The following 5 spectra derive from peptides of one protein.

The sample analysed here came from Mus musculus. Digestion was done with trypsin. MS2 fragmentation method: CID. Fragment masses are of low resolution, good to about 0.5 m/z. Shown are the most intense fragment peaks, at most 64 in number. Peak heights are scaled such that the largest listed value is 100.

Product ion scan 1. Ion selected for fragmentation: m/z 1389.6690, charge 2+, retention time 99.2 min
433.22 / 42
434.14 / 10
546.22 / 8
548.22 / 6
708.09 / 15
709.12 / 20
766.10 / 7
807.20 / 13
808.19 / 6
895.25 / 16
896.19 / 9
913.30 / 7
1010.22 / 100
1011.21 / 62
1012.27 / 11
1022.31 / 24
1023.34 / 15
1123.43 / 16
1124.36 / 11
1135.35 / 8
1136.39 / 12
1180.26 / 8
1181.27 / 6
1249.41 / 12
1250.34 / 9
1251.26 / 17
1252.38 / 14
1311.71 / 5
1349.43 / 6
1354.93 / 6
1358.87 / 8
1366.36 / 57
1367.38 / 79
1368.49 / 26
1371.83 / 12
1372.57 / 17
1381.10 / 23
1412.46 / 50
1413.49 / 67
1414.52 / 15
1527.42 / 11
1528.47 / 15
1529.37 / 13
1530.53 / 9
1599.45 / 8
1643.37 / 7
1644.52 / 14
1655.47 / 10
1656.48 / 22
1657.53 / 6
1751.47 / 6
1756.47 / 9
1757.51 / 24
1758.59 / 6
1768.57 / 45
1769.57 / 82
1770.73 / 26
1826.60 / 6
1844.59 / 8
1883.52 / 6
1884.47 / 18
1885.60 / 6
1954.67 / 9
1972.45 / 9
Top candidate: (tmt)-TGGTYGEDLGADYNLSQVC(cam)DGK(tmt)
Reliability: secure
Peaks accounted for:
y2 433.22
y2 isotope 434.14
b4 546.22
y3 548.22
y4 708.09
b5 709.12
b6 766.10
y5 807.20
y5 isotope 808.19
b7 895.25
b7 isotope 896.19
b8 1010.22
b8 isotope 1011.21
y7 1022.31
y7 isotope 1023.34
b9 1123.43
b9 isotope 1124.36
y8 1135.35
b10 1180.26
b10 isotope 1181.27
y9 1249.41
y9 isotope 1250.34
b11 1251.26
b11 isotope 1252.38
b12-NH3 1349.43
b12 1366.36
y10 1412.46
y11 1527.42
b14 1643.37
y13 1655.47
b15 1756.47
y14 1768.57
b16-NH3 1826.60
b17-NH3 1954.67

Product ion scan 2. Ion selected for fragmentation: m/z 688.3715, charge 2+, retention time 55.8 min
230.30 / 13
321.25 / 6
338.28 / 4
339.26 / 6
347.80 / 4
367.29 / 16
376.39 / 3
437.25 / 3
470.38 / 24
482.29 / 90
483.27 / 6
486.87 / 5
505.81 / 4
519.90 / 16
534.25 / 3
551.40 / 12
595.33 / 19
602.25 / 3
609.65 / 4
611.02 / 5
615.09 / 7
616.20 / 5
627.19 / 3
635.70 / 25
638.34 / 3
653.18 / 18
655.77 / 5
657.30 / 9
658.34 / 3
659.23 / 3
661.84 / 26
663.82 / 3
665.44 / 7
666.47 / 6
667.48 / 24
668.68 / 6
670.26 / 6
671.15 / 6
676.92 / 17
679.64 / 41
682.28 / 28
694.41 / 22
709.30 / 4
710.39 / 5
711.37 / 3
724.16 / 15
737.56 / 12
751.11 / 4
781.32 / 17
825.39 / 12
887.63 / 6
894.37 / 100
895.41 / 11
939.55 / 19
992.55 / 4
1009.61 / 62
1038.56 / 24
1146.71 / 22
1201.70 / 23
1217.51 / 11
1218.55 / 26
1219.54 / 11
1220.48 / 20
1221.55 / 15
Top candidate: (tmt)-HDLVMNVYR
Reliability: secure
Peaks accounted for:
y2-NH3 321.25
y2 338.28
a1 339.26
b1 367.29
y3 437.25
b6²⁺ 470.38
b2 482.29
b2 isotope 483.27
b7²⁺ 519.90
y4-NH3 534.25
y4 551.40
b3 595.33
y5-NH3 665.44
precursor-H2O²⁺ 679.64
y5 682.28
b4 694.41
y6 781.32
b5 825.39
y7 894.37
y7 isotope 895.41
b6 939.55
y8-NH3 992.55
y8 1009.61
b7 1038.56
b8 1201.70

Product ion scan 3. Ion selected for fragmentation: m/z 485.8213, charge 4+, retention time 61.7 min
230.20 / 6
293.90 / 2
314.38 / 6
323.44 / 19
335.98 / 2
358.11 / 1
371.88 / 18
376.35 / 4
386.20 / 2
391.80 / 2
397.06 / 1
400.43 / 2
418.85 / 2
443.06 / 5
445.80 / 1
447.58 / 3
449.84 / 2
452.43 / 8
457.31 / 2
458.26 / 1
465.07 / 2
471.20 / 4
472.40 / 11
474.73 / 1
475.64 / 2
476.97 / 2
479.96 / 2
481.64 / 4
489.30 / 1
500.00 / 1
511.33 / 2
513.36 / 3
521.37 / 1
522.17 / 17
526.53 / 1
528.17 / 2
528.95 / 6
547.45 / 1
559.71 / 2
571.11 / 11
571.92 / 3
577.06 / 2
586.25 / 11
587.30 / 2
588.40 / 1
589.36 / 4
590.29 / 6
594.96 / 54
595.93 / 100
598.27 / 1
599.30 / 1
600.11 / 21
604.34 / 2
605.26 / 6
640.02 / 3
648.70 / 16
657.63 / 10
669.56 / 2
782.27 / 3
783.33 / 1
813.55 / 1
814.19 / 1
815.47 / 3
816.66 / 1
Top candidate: (tmt)-AGIRDGVVK(tmt)PLK(tmt)
Reliability: secure
Peaks accounted for:
b5²⁺ 371.88
y1 376.35
b3 471.20
y4²⁺ or y2-NH3 472.40
y6²⁺ 571.11
y3 586.25
y3 isotope 587.30
y7²⁺ 600.11
y8-H2O²⁺ or y8-NH3²⁺ 648.70
y8²⁺ 657.63

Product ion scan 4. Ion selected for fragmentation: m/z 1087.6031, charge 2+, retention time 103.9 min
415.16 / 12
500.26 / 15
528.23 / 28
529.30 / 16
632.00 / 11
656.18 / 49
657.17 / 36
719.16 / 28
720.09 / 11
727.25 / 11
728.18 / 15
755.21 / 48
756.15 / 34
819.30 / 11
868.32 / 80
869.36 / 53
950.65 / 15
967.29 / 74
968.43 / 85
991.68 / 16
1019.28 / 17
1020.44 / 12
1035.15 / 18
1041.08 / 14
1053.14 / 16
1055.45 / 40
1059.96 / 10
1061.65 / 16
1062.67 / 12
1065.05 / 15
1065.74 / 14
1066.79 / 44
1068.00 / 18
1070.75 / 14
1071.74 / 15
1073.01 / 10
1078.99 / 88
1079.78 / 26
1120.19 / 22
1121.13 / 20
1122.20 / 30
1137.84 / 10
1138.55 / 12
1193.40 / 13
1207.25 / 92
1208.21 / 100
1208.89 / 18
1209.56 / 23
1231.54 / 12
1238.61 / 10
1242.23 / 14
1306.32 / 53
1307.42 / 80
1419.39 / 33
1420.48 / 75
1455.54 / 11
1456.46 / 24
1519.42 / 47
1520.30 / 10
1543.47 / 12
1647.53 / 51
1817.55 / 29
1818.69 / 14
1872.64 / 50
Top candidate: (tmt)-QGIQVLVSTSNVSSLEGAR
Reliability: secure
Peaks accounted for:
b2 415.16
a3 500.26
b3 528.23
y6 632.00
b4 656.18
y7 719.16
y7 isotope 720.09
a5 727.25
b5 755.21
b6 868.32
b6 isotope 869.36
b7 967.29
y10 1019.28
y10 isotope 1020.44
y11 1120.19
b9-NH3 1138.55
y12 1207.25
y13 1306.32
y14 1419.39
b12 1455.54

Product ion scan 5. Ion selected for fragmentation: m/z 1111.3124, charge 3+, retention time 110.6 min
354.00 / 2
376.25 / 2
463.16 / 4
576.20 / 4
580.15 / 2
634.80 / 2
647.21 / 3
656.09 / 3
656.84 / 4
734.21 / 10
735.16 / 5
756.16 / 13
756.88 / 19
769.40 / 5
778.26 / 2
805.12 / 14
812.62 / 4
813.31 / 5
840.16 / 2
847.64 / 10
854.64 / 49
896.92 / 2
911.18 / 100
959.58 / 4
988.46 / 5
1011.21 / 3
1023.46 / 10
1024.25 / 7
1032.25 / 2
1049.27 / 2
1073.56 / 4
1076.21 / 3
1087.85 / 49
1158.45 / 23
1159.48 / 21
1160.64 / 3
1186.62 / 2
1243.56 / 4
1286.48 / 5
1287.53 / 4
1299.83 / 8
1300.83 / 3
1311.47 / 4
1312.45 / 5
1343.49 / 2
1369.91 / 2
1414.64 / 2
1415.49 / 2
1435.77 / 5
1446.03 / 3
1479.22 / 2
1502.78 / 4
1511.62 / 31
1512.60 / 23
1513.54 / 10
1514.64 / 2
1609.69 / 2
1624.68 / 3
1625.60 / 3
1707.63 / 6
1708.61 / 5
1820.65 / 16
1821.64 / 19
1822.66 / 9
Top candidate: (tmt)-VLVQVREEEPEAVLPGAQPTLISAISK(tmt)
Reliability: secure
Peaks accounted for:
y2 463.16
y3 576.20
y4 647.21
b9²⁺ 656.09
y5 734.21
y5 isotope 735.16
y13²⁺ 756.88
b11²⁺ 769.40
b12²⁺ 805.12
y14²⁺ 812.62
y6 847.64
b13²⁺ 854.64
b14²⁺ 911.18
b15²⁺ 959.58
y18²⁺ 1011.21
b17²⁺ 1023.46
b18²⁺ 1087.85
y9 1158.45
y9 isotope 1159.48
y10 1286.48
y10 isotope 1287.53
b22²⁺ 1299.83
b9 1311.47
y12 1414.64
y12 isotope 1415.49
y13 1511.62
y13 isotope 1512.60
y14 1624.68
y14 isotope 1625.60
b13 1707.63
b13 isotope 1708.61
b14 1820.65
b14 isotope 1821.64

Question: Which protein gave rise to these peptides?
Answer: Fatty acid synthase (Fasn, P19096).